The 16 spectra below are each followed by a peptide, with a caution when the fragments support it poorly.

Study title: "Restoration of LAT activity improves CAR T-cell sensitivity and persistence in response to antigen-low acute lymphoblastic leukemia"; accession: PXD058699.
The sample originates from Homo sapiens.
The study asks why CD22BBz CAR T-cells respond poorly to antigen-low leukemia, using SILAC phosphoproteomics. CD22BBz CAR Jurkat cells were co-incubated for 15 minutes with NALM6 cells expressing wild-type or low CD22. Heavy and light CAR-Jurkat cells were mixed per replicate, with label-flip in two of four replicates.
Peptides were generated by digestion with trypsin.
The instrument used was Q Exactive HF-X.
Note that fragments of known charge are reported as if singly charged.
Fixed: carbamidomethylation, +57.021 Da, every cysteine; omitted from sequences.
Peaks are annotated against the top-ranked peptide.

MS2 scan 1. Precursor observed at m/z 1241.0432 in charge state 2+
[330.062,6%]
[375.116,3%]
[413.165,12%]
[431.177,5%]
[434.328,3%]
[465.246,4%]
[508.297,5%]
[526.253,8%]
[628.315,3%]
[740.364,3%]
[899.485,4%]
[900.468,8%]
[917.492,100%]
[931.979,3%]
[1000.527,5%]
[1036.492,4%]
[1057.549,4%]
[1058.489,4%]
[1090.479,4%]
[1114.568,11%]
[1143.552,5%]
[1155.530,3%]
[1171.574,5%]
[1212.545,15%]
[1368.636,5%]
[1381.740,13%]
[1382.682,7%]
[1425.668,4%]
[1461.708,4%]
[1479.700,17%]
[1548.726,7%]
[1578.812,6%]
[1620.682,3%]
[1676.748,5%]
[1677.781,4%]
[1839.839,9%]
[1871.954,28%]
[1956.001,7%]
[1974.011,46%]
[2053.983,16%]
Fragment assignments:
917.492 y8
1479.700 y14
1212.545 y11
1381.740 y14-H3PO4
413.165 b4-H2O
1114.568 y11-H3PO4
1839.839 y18-H3PO4
526.253 b5-H2O
900.468 y8-NH3
1548.726 y15-H3PO4
508.297 y4
1171.574 b12-H3PO4
1000.527 y9-H3PO4
431.177 b4
1058.489 b11-H3PO4
1057.549 y10-H3PO4
899.485 y8-H2O
1461.708 y14-H2O
740.364 y14++
1155.530 y10
Leading candidate: DDLSLYGAS(+79.97)PGLGGT(+79.97)PPSQNNVR(+6.02), 0.90
Taxon: Homo sapiens
Neutral mass: 2480.072 Da

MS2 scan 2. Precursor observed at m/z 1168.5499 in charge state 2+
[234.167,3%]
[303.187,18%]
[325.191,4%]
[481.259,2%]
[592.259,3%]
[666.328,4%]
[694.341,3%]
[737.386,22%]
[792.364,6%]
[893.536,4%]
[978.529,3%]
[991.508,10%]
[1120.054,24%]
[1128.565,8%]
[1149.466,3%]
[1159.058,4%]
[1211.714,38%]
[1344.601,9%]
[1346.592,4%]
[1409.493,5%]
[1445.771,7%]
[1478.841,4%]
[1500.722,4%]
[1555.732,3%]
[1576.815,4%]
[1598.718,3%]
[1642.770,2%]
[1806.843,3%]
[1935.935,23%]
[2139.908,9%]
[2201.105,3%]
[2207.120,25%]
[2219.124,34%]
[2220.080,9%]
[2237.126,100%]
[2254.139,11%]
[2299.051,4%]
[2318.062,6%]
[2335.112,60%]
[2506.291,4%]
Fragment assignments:
1935.935 y17
303.187 b3-H3PO4
991.508 b9
893.536 b9-H3PO4
234.167 b2
1555.732 y13
1149.466 y9
694.341 b6
1642.770 y14
481.259 y4
Leading candidate: R(+6.02)AS(+79.97)PPVSPIPVSEYCESENK(+4.03), 0.90
Taxon: Homo sapiens
Neutral mass: 2335.085 Da

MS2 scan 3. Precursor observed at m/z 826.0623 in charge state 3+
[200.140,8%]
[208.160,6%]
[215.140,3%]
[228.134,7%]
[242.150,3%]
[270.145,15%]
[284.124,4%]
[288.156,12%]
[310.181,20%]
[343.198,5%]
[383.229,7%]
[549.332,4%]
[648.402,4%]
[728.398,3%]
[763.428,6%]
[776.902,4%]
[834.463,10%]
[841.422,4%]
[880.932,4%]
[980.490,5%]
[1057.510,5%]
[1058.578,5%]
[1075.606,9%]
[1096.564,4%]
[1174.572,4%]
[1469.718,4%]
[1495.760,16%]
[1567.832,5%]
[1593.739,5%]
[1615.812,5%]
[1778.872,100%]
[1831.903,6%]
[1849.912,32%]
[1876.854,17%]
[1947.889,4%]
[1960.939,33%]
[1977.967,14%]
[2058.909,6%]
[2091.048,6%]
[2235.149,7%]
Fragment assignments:
1778.872 y16-H3PO4
1849.912 y17-H3PO4
310.181 y2
1876.854 y16
1495.760 y13-H3PO4
270.145 b3-H2O
1977.967 y18-H3PO4
288.156 b3
383.229 b4-H2O
2058.909 y18-NH3
2091.048 y19-H3PO4
1593.739 y13
980.490 b10
1057.510 y9-H3PO4
343.198 internal TIQ
1096.564 y20-H3PO4++
1947.889 y17
841.422 y15-H3PO4++
284.124 internal PGE
215.140 internal TI
242.150 internal IQ
Leading candidate: SVTIQAPGEPLLDNES(+79.97)TR(+6.02)GDER(+6.02), 0.60; else SVTIQAPGEPLLDNEST(+79.97)R(+6.02)GDER(+6.02), 0.30
Taxon: Homo sapiens
Neutral mass: 2475.165 Da

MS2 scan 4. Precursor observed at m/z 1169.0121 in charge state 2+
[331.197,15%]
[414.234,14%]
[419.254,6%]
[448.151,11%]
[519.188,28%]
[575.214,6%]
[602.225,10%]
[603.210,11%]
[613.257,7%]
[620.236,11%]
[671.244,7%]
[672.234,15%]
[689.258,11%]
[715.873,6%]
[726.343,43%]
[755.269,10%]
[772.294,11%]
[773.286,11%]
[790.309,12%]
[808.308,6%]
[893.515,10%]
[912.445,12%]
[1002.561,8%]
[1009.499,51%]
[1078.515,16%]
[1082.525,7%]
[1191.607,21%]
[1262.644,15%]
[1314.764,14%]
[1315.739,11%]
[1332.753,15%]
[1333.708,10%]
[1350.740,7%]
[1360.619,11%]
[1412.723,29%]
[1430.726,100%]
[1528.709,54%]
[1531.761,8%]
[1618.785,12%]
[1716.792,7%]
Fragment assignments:
1430.726 y14-H3PO4
1528.709 y14
1009.499 y9
726.343 y6
519.188 b5
1191.607 y11-H3PO4
1078.515 y10-H3PO4
331.197 y3
1262.644 y12-H3PO4
414.234 y4-H3PO4
790.309 b8-H2O
912.445 y8
603.210 b6-NH3
448.151 b4
620.236 b6
1360.619 y12
689.258 b7-H2O
602.225 b6-H2O
1716.792 y16
613.257 y5
808.308 b8
715.873 y14-H3PO4++
Leading candidate: DSMNATSTPAALS(+79.97)PSVLTT(+79.97)PSK with an M+1 precursor, 0.95
Taxon: Homo sapiens
Neutral mass: 2336.010 Da (M+1 peak)

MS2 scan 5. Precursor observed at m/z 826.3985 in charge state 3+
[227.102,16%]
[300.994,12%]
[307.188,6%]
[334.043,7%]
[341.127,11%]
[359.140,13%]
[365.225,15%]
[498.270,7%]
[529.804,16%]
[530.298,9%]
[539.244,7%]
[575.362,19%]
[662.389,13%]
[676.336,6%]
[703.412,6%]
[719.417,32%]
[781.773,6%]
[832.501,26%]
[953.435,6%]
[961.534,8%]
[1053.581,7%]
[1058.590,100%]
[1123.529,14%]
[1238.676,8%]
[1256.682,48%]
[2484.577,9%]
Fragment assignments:
1058.590 y10
1256.682 y12
719.417 y7
832.501 y8
575.362 y5
529.804 y10++
227.102 internal PE
365.225 y3
1123.529 b10-H3PO4
359.140 internal PTC
662.389 y6
341.127 internal PTC-H2O
1238.676 y12-H2O
961.534 y9
498.270 b4
Leading candidate: QLQQS(+79.97)PTPTCPTPELGSPLPSR(+6.02), 0.55; else QLQQSPT(+79.97)PTCPTPELGSPLPSR(+6.02), 0.30
Taxon: Homo sapiens
Neutral mass: 2476.174 Da

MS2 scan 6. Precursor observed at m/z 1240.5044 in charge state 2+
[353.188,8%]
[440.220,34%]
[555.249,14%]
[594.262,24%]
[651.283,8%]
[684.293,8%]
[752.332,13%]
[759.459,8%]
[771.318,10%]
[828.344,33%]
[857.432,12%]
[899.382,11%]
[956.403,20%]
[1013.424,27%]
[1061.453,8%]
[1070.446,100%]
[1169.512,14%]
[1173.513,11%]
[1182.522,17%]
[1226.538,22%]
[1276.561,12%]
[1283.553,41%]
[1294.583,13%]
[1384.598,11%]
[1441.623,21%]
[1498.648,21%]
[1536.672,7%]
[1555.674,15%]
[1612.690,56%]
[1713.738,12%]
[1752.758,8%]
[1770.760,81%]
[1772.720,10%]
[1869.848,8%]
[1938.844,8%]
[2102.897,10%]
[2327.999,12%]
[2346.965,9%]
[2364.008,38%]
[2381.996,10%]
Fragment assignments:
1070.446 y12
1770.760 y22
1612.690 y20
1283.553 y15
440.220 y4
828.344 y8
1013.424 y11
1226.538 y14
1498.648 y18
1441.623 y17
956.403 y10
1555.674 y19
1169.512 y13
555.249 y5
1713.738 y21
899.382 y9
1384.598 y16
771.318 y7
1938.844 y24-H3PO4
353.188 y3
684.293 y6
1752.758 y22-H2O
Leading candidate: GGGAGGSS(+79.97)VGTGGGGTGGVGGGAGSEDSGDR(+6.02), 0.50; else GGGAGGS(+79.97)SVGTGGGGTGGVGGGAGSEDSGDR(+6.02), 0.45
Taxon: Homo sapiens
Neutral mass: 2478.994 Da

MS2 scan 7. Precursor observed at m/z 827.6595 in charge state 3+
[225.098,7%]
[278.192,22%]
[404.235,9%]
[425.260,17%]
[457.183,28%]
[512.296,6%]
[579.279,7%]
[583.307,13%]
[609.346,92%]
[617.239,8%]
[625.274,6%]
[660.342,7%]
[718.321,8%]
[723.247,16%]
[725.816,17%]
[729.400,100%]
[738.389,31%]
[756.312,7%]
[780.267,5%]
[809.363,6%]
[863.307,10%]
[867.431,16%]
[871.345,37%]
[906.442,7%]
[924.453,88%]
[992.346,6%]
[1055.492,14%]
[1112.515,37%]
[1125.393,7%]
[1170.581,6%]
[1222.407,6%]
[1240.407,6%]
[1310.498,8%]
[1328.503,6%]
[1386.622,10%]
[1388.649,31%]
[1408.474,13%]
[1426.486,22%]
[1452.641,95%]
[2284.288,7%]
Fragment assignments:
609.346 y5
924.453 y8
1112.515 y10
871.345 y16-NH3++
738.389 y6
457.183 b4-H3PO4
1426.486 b13
425.260 y3
723.247 b6
867.431 y7
1055.492 y9
1408.474 b13-H2O
863.307 b8-H2O
906.442 y8-H2O
1125.393 b10
225.098 b2
1222.407 b11-H2O
1240.407 b11
512.296 y4
1328.503 b13-H3PO4
625.274 b6-H3PO4
992.346 b9-H2O
780.267 b7
Leading candidate: HSS(+79.97)YPAGTEDDEGMGEEPSPFR(+6.02), 0.90; else HS(+79.97)SYPAGTEDDEGMGEEPSPFR(+6.02), 0.05
Taxon: Homo sapiens
Neutral mass: 2479.957 Da

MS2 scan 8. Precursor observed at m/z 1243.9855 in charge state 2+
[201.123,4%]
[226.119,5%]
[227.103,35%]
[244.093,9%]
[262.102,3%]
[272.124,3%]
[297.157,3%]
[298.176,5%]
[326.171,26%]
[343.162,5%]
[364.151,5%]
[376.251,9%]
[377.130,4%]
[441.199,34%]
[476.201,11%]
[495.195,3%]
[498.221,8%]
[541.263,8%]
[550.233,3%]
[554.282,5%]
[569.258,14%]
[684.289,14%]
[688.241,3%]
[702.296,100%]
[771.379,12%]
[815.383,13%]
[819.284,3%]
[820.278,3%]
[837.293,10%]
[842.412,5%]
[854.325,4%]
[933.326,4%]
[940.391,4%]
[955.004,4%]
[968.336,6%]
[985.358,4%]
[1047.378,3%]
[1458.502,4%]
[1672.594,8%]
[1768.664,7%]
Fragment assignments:
702.296 y7
227.103 internal PE
441.199 internal PEVD
326.171 internal DLP
569.258 internal PEVDGA
684.289 y7-H2O
815.383 y8
476.201 y5
837.293 b7-NH3
244.093 y3-H2O
498.221 internal PEVDG
1672.594 b15
1768.664 b16-NH3
968.336 b8-NH3
364.151 b3
343.162 internal VDGA
377.130 y4
854.325 b7
985.358 b8
1458.502 b13
272.124 internal VDG
262.102 y3
495.195 b4
Leading candidate: FSEMMNNMGGDEDVDLPEVDGAD, 0.90
Taxon: Homo sapiens
Neutral mass: 2485.956 Da

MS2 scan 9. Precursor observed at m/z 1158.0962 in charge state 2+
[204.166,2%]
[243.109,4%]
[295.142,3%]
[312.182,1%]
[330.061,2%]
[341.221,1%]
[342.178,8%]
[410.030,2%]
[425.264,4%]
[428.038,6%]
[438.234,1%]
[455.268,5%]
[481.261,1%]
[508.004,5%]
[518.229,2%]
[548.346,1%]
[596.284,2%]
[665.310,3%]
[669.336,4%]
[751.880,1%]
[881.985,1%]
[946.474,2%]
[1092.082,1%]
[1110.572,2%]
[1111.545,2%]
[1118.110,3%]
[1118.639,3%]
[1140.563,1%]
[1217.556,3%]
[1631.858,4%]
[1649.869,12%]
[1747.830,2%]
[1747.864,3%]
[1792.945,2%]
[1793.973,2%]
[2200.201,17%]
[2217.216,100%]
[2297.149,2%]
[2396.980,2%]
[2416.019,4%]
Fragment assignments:
1649.869 y14-H3PO4
342.178 b3
455.268 b4
243.109 b2
425.264 y3
669.336 y5
1747.864 y14
946.474 y7
1792.945 b16-H3PO4
438.234 b4-NH3
341.221 internal QVI
881.985 y15-H3PO4++
1140.563 y9-H2O
1092.082 y18-H2O++
312.182 y2
Leading candidate: NQVIIPLVLS(+79.97)PDR(+6.02)DEDLMR(+6.02), 0.90
Taxon: Homo sapiens
Neutral mass: 2314.178 Da

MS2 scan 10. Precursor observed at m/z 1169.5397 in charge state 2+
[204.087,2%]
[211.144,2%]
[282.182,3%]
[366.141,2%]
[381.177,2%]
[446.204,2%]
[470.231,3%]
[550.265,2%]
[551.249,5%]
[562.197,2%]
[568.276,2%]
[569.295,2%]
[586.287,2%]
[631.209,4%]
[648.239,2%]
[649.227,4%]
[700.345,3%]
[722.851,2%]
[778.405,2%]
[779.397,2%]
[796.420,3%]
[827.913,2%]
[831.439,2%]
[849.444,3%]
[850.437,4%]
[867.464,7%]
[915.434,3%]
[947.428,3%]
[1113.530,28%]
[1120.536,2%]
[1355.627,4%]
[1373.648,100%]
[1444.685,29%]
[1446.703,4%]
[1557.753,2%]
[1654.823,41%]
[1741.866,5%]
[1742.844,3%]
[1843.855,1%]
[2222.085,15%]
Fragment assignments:
1373.648 y12
1654.823 y15
1444.685 y13
1113.530 y10
867.464 b9-H3PO4
1741.866 y16
1355.627 y12-H2O
470.231 y4
915.434 y8
700.345 y6
947.428 b9-H2O
282.182 internal PLA
796.420 b8-H3PO4
1557.753 y14
1120.536 p-H3PO4++
827.913 y15++
779.397 y14++
586.287 b6-H3PO4
569.295 y5
211.144 internal PL
446.204 internal SQMV
722.851 y13++
Leading candidate: QLSS(+79.97)TSPLAPYPTSQMVSSDR(+6.02), 0.50; else QLS(+79.97)STSPLAPYPTSQMVSSDR(+6.02), 0.35; else QLSST(+79.97)SPLAPYPTSQMVSSDR(+6.02), 0.10; else QLSSTS(+79.97)PLAPYPTSQMVSSDR(+6.02), 0.05
Taxon: Homo sapiens
Neutral mass: 2337.065 Da

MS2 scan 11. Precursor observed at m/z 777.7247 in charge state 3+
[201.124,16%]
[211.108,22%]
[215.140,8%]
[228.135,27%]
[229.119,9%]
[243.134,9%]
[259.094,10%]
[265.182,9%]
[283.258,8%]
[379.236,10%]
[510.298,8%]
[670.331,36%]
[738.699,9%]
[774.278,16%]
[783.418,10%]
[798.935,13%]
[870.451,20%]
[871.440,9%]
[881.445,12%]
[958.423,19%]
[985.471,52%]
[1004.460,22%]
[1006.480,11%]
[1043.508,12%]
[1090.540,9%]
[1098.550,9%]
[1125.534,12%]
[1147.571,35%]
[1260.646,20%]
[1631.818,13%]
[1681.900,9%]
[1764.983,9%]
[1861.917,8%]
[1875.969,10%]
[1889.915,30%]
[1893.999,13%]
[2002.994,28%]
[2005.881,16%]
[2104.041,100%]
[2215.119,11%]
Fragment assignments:
2104.041 y17
1147.571 y9
1889.915 y15
2002.994 y16
228.135 b2
211.108 b2-NH3
1260.646 y10
958.423 y7
1631.818 b14
1043.508 y17-H2O++
259.094 internal EE
265.182 y2
1090.540 y8
243.134 internal LE
215.140 internal TL
Leading candidate: VQTLEELEELGK(+4.03)EECFQNK(+4.03), 0.99
Taxon: Homo sapiens
Neutral mass: 2330.152 Da

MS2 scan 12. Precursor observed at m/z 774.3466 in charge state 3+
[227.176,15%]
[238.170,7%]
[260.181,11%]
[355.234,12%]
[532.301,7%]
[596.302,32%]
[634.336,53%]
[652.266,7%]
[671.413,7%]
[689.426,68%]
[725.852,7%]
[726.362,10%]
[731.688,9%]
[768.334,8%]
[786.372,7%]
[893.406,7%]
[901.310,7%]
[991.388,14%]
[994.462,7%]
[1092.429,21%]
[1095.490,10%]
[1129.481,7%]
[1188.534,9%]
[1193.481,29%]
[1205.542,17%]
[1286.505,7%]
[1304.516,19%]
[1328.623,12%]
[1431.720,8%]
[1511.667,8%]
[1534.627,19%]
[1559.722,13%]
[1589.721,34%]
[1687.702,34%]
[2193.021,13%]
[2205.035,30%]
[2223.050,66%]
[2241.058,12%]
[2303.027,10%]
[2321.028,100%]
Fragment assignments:
2321.028 p
689.426 b6-H3PO4
634.336 y5
1589.721 b14-H3PO4
1687.702 b14
1534.627 y13
260.181 b2
Leading candidate: R(+6.02)PR(+6.02)PST(+79.97)PAEEDEDDPEQEK(+4.03), 0.35; else R(+6.02)PR(+6.02)PS(+79.97)TPAEEDEDDPEQEK(+4.03), 0.20
Neutral mass: 2320.018 Da

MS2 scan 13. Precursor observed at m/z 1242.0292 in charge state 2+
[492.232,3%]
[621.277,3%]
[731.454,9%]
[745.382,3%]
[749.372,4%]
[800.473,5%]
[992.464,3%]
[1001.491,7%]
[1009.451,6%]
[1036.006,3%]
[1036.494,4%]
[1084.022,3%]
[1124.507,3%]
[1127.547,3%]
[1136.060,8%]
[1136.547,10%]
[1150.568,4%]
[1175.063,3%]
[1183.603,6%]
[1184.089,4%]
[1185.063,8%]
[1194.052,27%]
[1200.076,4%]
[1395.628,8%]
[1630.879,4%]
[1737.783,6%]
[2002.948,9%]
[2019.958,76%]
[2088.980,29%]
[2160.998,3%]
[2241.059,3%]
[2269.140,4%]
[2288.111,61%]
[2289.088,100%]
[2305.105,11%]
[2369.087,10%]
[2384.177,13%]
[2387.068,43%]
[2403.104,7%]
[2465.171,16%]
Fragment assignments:
2019.958 y18
2088.980 y19-H3PO4
2002.948 y18-NH3
1395.628 y12
1001.491 y18-H2O++
1737.783 y15
1009.451 y8
749.372 y6
621.277 y5
492.232 y4
Leading candidate: T(+79.97)LS(+79.97)PGKENVSALDMEKESEEK with an M+2 precursor, 0.90
Taxon: Homo sapiens
Neutral mass: 2482.044 Da (M+2 peak)

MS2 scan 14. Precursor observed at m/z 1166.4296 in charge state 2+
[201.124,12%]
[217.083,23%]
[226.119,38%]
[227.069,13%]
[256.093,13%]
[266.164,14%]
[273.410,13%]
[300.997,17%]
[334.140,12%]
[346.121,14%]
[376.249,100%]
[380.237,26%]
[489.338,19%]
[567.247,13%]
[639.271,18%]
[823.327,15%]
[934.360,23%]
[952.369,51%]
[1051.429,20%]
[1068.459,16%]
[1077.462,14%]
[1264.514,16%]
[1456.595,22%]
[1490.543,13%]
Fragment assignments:
952.369 y8-H3PO4
1051.429 y9-H3PO4
639.271 y5
1264.514 b11-H2O
823.327 y7-H3PO4
266.164 y2
1490.543 y12-CH4SO
334.140 b3
Leading candidate: FGESEEVEM(+15.99)EVES(+79.97)DEEDDK(+4.03), 0.85
Taxon: Homo sapiens
Neutral mass: 2330.845 Da

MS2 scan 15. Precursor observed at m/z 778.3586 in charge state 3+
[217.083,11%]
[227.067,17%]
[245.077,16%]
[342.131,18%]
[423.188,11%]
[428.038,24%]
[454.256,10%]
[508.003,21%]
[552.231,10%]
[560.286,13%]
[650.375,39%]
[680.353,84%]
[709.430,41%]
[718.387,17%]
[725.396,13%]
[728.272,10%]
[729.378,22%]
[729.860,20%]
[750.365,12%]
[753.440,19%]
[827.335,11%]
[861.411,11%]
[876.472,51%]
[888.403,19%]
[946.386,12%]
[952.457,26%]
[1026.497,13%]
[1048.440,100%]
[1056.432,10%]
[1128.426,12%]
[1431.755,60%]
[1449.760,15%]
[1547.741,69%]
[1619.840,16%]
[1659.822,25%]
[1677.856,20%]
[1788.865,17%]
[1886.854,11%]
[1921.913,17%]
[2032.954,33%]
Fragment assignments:
1547.741 y13
1677.856 y16-H3PO4
888.403 y16++
753.440 y7-H3PO4
1921.913 y18-H3PO4
1449.760 y13-H3PO4
725.396 y13-H3PO4++
750.365 y6
1886.854 y17-H2O
Leading candidate: AIEDEGGNPDEIEITS(+79.97)EGNK(+4.03)K(+4.03), 0.85
Taxon: Homo sapiens
Neutral mass: 2332.054 Da

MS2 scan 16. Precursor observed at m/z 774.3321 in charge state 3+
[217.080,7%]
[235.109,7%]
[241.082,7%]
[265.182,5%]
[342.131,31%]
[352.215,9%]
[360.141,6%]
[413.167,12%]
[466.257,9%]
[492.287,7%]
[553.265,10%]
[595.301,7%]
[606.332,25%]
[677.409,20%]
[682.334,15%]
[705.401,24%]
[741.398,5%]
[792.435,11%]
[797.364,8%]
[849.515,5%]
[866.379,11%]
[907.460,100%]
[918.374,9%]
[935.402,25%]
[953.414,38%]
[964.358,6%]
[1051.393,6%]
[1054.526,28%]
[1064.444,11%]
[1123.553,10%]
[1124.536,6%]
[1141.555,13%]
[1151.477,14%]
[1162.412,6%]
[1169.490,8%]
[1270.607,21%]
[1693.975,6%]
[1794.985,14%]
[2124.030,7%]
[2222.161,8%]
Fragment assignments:
907.460 b8
953.414 y9-H3PO4
1054.526 b9
606.332 b5
705.401 b6
1270.607 b11
677.409 a6
682.334 y6
1141.555 b10
866.379 y8-H3PO4
792.435 b7
1123.553 b10-H2O
466.257 y4
352.215 y3
797.364 y7
1169.490 y11-H3PO4
235.109 internal FS
492.287 b4
595.301 y5
964.358 y8
1051.393 y9
1124.536 b10-NH3
1162.412 y10-H2O
265.182 y2
Leading candidate: LR(+6.02)TDNVSDFSESS(+79.97)DSENSNK(+4.03), 0.98
Taxon: Homo sapiens
Neutral mass: 2319.974 Da